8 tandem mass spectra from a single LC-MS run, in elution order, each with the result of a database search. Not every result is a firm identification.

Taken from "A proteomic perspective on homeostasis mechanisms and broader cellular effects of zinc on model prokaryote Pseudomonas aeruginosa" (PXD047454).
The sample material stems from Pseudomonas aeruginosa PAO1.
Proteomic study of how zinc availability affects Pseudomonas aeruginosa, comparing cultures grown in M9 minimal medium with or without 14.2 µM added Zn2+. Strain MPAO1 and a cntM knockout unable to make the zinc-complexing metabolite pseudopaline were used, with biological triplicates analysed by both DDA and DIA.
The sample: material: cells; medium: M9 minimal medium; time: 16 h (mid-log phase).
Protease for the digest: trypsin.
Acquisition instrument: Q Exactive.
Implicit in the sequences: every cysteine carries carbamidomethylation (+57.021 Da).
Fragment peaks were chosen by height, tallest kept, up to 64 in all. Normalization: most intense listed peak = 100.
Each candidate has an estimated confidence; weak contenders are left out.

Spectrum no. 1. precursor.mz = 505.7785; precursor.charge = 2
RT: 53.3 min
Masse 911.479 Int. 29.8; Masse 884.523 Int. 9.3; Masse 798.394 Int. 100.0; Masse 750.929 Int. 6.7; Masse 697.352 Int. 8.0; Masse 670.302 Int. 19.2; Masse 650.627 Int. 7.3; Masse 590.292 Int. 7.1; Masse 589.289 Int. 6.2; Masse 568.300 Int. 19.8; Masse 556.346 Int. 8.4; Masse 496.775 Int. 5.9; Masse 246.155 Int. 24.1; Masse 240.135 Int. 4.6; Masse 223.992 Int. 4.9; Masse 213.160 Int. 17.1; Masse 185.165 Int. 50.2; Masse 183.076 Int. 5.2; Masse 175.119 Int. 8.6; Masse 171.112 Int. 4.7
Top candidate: VLTEAAVTGK plus a sodium ion in place of a proton (+21.982 Da), site not determined
Estimated probability: 0.40
Assignments:
Masse 911.479 Int. 29.8 y9; Masse 884.523 Int. 9.3 ?; Masse 798.394 Int. 100.0 y8; Masse 750.929 Int. 6.7 ?; Masse 697.352 Int. 8.0 y7; Masse 670.302 Int. 19.2 ?; Masse 650.627 Int. 7.3 ?; Masse 590.292 Int. 7.1 ?; Masse 589.289 Int. 6.2 b6-18; Masse 568.300 Int. 19.8 ?; Masse 556.346 Int. 8.4 ?; Masse 496.775 Int. 5.9 precursor-18(2+); Masse 246.155 Int. 24.1 ?; Masse 240.135 Int. 4.6 ?; Masse 223.992 Int. 4.9 ?; Masse 213.160 Int. 17.1 b2; Masse 185.165 Int. 50.2 a2; Masse 183.076 Int. 5.2 ?; Masse 175.119 Int. 8.6 ?; Masse 171.112 Int. 4.7 int(AV)

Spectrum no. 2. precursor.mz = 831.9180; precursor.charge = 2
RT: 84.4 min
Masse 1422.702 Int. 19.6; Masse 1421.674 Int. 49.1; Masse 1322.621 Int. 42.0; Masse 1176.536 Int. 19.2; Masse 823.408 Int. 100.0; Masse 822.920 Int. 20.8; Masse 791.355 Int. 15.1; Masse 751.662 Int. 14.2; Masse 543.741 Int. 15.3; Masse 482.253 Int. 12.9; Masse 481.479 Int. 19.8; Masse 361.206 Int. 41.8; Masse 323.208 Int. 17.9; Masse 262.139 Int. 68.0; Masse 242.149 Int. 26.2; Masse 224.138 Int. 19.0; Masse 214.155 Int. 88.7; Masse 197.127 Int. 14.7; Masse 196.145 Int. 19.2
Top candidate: QIVANAGDEPSVVVDK, carrying a sodium ion in place of a proton (+21.982 Da) at an undetermined site
Estimated probability: 0.40
Assignments:
Masse 1422.702 Int. 19.6 ?; Masse 1421.674 Int. 49.1 y14; Masse 1322.621 Int. 42.0 y13; Masse 1176.536 Int. 19.2 ?; Masse 823.408 Int. 100.0 precursor-17(2+); Masse 822.920 Int. 20.8 precursor-18(2+); Masse 791.355 Int. 15.1 b8; Masse 751.662 Int. 14.2 ?; Masse 543.741 Int. 15.3 ?; Masse 482.253 Int. 12.9 ?; Masse 481.479 Int. 19.8 ?; Masse 361.206 Int. 41.8 y3; Masse 323.208 Int. 17.9 b3-18; Masse 262.139 Int. 68.0 y2; Masse 242.149 Int. 26.2 b2; Masse 224.138 Int. 19.0 b2-18; Masse 214.155 Int. 88.7 a2; Masse 197.127 Int. 14.7 ?; Masse 196.145 Int. 19.2 ?

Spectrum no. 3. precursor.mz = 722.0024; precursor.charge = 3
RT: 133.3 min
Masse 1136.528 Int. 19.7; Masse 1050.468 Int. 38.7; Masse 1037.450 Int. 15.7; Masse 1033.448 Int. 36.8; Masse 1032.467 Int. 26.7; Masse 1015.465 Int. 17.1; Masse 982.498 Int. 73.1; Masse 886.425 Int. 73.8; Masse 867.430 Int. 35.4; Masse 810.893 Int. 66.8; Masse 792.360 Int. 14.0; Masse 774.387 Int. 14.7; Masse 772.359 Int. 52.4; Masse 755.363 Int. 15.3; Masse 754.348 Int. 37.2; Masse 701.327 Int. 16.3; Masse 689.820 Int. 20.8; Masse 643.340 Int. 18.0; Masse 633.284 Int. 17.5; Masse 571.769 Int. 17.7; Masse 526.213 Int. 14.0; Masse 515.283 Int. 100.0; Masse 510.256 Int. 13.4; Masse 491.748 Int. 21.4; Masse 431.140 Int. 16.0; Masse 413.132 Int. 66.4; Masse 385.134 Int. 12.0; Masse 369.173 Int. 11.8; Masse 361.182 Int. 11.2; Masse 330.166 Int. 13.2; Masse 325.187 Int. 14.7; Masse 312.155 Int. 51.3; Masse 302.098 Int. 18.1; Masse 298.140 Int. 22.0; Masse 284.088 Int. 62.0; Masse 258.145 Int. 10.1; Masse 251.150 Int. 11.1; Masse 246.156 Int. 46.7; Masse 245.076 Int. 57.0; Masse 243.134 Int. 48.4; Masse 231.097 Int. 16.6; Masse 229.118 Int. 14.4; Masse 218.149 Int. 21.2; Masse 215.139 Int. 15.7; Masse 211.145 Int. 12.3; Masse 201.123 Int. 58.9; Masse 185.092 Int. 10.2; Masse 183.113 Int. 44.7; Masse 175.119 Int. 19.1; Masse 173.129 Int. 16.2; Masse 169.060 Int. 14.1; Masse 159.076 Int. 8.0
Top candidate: EGDEILELEVEGGEQPAEAK with a sodium ion in place of a proton (+21.982 Da); the site is not settled
Estimated probability: 0.90
Assignments:
Masse 1136.528 Int. 19.7 y11; Masse 1050.468 Int. 38.7 ?; Masse 1037.450 Int. 15.7 y10; Masse 1033.448 Int. 36.8 ?; Masse 1032.467 Int. 26.7 ?; Masse 1015.465 Int. 17.1 ?; Masse 982.498 Int. 73.1 ?; Masse 886.425 Int. 73.8 y9; Masse 867.430 Int. 35.4 y16(2+); Masse 810.893 Int. 66.8 y15(2+); Masse 792.360 Int. 14.0 ?; Masse 774.387 Int. 14.7 ?; Masse 772.359 Int. 52.4 ?; Masse 755.363 Int. 15.3 y7-17; Masse 754.348 Int. 37.2 y14(2+); Masse 701.327 Int. 16.3 ?; Masse 689.820 Int. 20.8 y13(2+); Masse 643.340 Int. 18.0 y6; Masse 633.284 Int. 17.5 y12(2+); Masse 571.769 Int. 17.7 ?; Masse 526.213 Int. 14.0 b5-18; Masse 515.283 Int. 100.0 y5; Masse 510.256 Int. 13.4 ?; Masse 491.748 Int. 21.4 ?; Masse 431.140 Int. 16.0 b4; Masse 413.132 Int. 66.4 b4-18; Masse 385.134 Int. 12.0 ?; Masse 369.173 Int. 11.8 int(PAEA); Masse 361.182 Int. 11.2 ?; Masse 330.166 Int. 13.2 y3-17; Masse 325.187 Int. 14.7 ?; Masse 312.155 Int. 51.3 ?; Masse 302.098 Int. 18.1 b3; Masse 298.140 Int. 22.0 int(PAE); Masse 284.088 Int. 62.0 b3-18; Masse 258.145 Int. 10.1 y5(2+); Masse 251.150 Int. 11.1 ?; Masse 246.156 Int. 46.7 ?; Masse 245.076 Int. 57.0 int(DE); Masse 243.134 Int. 48.4 int(EI); Masse 231.097 Int. 16.6 ?; Masse 229.118 Int. 14.4 int(EV); Masse 218.149 Int. 21.2 y2; Masse 215.139 Int. 15.7 int(EI-28); Masse 211.145 Int. 12.3 ?; Masse 201.123 Int. 58.9 y2-17; Masse 185.092 Int. 10.2 ?; Masse 183.113 Int. 44.7 ?; Masse 175.119 Int. 19.1 ?; Masse 173.129 Int. 16.2 ?; Masse 169.060 Int. 14.1 b2-18; Masse 159.076 Int. 8.0 a2

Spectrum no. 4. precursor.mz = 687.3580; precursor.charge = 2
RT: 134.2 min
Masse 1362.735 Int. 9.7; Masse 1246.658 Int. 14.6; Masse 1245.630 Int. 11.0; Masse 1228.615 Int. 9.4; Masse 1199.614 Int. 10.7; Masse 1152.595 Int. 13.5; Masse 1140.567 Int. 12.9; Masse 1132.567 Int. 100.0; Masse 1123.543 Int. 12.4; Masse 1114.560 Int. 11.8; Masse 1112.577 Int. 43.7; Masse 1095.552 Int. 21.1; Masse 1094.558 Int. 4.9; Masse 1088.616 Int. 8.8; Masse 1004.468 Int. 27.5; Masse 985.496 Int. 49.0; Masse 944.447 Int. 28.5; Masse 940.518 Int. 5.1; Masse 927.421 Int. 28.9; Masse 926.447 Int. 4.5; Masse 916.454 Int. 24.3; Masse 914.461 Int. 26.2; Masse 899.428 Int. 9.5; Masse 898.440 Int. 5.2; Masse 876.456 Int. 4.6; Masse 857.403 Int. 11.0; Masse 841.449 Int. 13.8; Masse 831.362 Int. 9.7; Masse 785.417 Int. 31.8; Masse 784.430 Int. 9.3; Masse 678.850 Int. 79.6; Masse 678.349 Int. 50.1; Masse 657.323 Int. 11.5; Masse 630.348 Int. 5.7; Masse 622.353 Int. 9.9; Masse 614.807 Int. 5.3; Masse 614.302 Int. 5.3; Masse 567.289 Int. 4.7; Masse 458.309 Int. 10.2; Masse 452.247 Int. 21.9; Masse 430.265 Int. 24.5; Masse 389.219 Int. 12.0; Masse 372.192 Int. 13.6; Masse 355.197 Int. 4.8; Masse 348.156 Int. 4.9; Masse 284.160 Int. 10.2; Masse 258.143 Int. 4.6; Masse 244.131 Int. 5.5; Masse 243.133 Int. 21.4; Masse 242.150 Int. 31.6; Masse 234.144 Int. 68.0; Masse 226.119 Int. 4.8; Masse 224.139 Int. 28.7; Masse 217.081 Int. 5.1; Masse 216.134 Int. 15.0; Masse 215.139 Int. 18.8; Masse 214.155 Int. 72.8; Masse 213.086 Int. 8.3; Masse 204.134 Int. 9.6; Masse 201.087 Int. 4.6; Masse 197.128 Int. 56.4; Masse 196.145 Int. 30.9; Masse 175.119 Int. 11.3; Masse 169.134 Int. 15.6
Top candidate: none found

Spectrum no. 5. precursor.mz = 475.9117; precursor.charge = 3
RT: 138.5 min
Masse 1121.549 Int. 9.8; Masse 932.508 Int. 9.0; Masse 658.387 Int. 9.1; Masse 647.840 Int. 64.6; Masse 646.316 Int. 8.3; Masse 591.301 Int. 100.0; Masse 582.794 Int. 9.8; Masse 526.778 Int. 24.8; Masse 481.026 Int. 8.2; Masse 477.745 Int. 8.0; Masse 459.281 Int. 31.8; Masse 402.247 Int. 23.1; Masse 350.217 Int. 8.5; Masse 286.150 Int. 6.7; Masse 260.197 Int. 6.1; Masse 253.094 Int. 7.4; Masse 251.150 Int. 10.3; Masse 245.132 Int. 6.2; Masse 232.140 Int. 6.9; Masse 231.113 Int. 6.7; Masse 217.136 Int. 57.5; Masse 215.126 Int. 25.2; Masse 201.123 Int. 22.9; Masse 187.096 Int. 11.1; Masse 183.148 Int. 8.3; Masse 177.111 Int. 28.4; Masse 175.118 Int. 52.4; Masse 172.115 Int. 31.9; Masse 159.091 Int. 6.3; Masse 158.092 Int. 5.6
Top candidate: MLEVPEGFVVQR and a sodium ion in place of a proton (+21.982 Da), position not fixed by the fragments
Estimated probability: 0.40
Assignments:
Masse 1121.549 Int. 9.8 ?; Masse 932.508 Int. 9.0 ?; Masse 658.387 Int. 9.1 ?; Masse 647.840 Int. 64.6 y11(2+); Masse 646.316 Int. 8.3 ?; Masse 591.301 Int. 100.0 y10(2+); Masse 582.794 Int. 9.8 y10-17(2+); Masse 526.778 Int. 24.8 y9(2+); Masse 481.026 Int. 8.2 ?; Masse 477.745 Int. 8.0 ?; Masse 459.281 Int. 31.8 ?; Masse 402.247 Int. 23.1 y3; Masse 350.217 Int. 8.5 ?; Masse 286.150 Int. 6.7 y2-17; Masse 260.197 Int. 6.1 ?; Masse 253.094 Int. 7.4 ?; Masse 251.150 Int. 10.3 ?; Masse 245.132 Int. 6.2 b2; Masse 232.140 Int. 6.9 ?; Masse 231.113 Int. 6.7 ?; Masse 217.136 Int. 57.5 a2; Masse 215.126 Int. 25.2 ?; Masse 201.123 Int. 22.9 ?; Masse 187.096 Int. 11.1 ?; Masse 183.148 Int. 8.3 ?; Masse 177.111 Int. 28.4 ?; Masse 175.118 Int. 52.4 y1; Masse 172.115 Int. 31.9 ?; Masse 159.091 Int. 6.3 ?; Masse 158.092 Int. 5.6 y1-17

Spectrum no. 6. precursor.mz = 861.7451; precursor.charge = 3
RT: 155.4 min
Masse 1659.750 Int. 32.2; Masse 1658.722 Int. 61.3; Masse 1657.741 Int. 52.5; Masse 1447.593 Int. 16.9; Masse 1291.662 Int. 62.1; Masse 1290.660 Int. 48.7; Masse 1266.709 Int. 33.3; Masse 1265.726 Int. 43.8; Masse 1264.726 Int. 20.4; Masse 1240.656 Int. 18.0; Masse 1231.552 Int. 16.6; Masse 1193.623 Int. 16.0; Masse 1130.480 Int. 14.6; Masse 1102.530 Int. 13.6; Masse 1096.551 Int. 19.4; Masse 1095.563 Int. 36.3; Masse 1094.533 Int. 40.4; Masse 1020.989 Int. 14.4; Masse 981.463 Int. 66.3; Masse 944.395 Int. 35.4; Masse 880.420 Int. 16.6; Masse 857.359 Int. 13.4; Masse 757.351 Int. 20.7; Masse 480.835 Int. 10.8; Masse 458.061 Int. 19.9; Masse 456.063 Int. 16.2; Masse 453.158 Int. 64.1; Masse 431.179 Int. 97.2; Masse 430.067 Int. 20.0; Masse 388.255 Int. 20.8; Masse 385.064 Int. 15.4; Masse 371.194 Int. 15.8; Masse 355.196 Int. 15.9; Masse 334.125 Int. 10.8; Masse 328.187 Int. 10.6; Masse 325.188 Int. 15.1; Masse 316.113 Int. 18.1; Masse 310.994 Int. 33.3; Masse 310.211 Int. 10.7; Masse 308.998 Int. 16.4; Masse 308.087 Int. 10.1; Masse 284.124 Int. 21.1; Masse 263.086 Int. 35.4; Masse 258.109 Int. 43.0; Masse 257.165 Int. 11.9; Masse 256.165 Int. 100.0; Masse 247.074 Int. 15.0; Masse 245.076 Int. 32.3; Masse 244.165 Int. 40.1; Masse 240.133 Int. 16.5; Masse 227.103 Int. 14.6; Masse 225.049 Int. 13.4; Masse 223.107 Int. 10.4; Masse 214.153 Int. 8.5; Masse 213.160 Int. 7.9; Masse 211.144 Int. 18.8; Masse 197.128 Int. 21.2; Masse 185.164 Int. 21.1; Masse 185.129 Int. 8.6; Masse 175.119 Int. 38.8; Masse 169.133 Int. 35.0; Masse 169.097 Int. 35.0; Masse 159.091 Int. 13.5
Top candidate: unidentified

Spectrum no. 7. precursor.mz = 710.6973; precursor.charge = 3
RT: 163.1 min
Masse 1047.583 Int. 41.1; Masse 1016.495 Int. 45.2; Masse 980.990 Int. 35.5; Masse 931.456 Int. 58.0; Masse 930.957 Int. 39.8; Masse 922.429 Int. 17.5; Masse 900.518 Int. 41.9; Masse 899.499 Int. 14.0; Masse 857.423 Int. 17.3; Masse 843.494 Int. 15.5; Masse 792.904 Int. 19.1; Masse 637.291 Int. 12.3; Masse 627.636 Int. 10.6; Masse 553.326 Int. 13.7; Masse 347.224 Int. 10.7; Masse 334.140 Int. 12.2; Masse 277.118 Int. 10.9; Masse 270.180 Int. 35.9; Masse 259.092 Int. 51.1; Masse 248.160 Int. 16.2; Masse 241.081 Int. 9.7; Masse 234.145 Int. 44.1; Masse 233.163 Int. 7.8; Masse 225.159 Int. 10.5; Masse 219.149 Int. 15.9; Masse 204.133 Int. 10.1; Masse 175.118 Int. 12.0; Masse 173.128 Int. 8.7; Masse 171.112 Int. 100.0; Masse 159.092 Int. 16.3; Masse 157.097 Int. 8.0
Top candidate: VAVFEGLNAGDKDFNALISK with a sodium ion in place of a proton (+21.982 Da); the site is not settled
Estimated probability: 0.40
Assignments:
Masse 1047.583 Int. 41.1 ?; Masse 1016.495 Int. 45.2 ?; Masse 980.990 Int. 35.5 ?; Masse 931.456 Int. 58.0 y17(2+) M+1; Masse 930.957 Int. 39.8 y17(2+); Masse 922.429 Int. 17.5 ?; Masse 900.518 Int. 41.9 ?; Masse 899.499 Int. 14.0 ?; Masse 857.423 Int. 17.3 y16(2+); Masse 843.494 Int. 15.5 ?; Masse 792.904 Int. 19.1 y15(2+); Masse 637.291 Int. 12.3 ?; Masse 627.636 Int. 10.6 ?; Masse 553.326 Int. 13.7 ?; Masse 347.224 Int. 10.7 y3; Masse 334.140 Int. 12.2 int(FEG); Masse 277.118 Int. 10.9 ?; Masse 270.180 Int. 35.9 b3; Masse 259.092 Int. 51.1 ?; Masse 248.160 Int. 16.2 ?; Masse 241.081 Int. 9.7 ?; Masse 234.145 Int. 44.1 y2; Masse 233.163 Int. 7.8 ?; Masse 225.159 Int. 10.5 ?; Masse 219.149 Int. 15.9 ?; Masse 204.133 Int. 10.1 ?; Masse 175.118 Int. 12.0 ?; Masse 173.128 Int. 8.7 ?; Masse 171.112 Int. 100.0 b2; Masse 159.092 Int. 16.3 ?; Masse 157.097 Int. 8.0 ?

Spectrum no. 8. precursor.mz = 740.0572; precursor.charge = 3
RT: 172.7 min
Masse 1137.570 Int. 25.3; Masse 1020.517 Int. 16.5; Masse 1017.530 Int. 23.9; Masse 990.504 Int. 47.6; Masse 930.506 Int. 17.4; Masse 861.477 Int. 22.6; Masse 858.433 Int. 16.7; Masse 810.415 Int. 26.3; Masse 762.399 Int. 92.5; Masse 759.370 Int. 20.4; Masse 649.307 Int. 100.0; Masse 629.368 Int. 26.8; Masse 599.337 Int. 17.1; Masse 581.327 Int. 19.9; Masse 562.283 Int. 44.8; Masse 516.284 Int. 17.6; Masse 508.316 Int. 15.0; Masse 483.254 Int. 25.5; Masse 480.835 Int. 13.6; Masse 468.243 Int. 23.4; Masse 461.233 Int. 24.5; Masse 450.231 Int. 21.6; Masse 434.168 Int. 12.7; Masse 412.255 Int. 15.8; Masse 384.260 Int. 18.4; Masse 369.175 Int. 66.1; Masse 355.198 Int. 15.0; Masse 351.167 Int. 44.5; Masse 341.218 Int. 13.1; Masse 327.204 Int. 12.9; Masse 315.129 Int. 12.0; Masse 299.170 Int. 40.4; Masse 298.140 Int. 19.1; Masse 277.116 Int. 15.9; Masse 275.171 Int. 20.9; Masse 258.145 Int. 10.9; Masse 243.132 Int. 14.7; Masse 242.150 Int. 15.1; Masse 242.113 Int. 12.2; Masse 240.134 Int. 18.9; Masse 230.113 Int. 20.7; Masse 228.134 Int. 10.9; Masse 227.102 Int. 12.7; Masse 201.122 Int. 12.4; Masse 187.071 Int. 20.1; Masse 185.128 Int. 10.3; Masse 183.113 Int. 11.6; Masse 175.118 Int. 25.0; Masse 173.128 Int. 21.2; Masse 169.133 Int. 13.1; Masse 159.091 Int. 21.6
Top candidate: EGVTVLPSGLQFEVLSTGEGAK
Estimated probability: 0.90
Modified residues: none | Precursor error: -1.4 ppm
Assignments:
Masse 1137.570 Int. 25.3 y11; Masse 1020.517 Int. 16.5 ?; Masse 1017.530 Int. 23.9 ?; Masse 990.504 Int. 47.6 y10; Masse 930.506 Int. 17.4 ?; Masse 861.477 Int. 22.6 y9; Masse 858.433 Int. 16.7 y17-17(2+); Masse 810.415 Int. 26.3 y16(2+); Masse 762.399 Int. 92.5 y8; Masse 759.370 Int. 20.4 ?; Masse 649.307 Int. 100.0 y7; Masse 629.368 Int. 26.8 ?; Masse 599.337 Int. 17.1 b6; Masse 581.327 Int. 19.9 b6-18; Masse 562.283 Int. 44.8 y6; Masse 516.284 Int. 17.6 ?; Masse 508.316 Int. 15.0 ?; Masse 483.254 Int. 25.5 int(PSGLQ); Masse 480.835 Int. 13.6 ?; Masse 468.243 Int. 23.4 b5-18; Masse 461.233 Int. 24.5 y5; Masse 450.231 Int. 21.6 ?; Masse 434.168 Int. 12.7 ?; Masse 412.255 Int. 15.8 ?; Masse 384.260 Int. 18.4 ?; Masse 369.175 Int. 66.1 b4-18; Masse 355.198 Int. 15.0 int(LPSG); Masse 351.167 Int. 44.5 ?; Masse 341.218 Int. 13.1 ?; Masse 327.204 Int. 12.9 ?; Masse 315.129 Int. 12.0 int(GEGA); Masse 299.170 Int. 40.4 int(GLQ); Masse 298.140 Int. 19.1 ?; Masse 277.116 Int. 15.9 int(FE); Masse 275.171 Int. 20.9 y3; Masse 258.145 Int. 10.9 a3; Masse 243.132 Int. 14.7 ?; Masse 242.150 Int. 15.1 int(LQ); Masse 242.113 Int. 12.2 int(PSG); Masse 240.134 Int. 18.9 ?; Masse 230.113 Int. 20.7 ?; Masse 228.134 Int. 10.9 ?; Masse 227.102 Int. 12.7 ?; Masse 201.122 Int. 12.4 y2-17; Masse 187.071 Int. 20.1 b2; Masse 185.128 Int. 10.3 ?; Masse 183.113 Int. 11.6 ?; Masse 175.118 Int. 25.0 ?; Masse 173.128 Int. 21.2 ?; Masse 169.133 Int. 13.1 ?; Masse 159.091 Int. 21.6 ?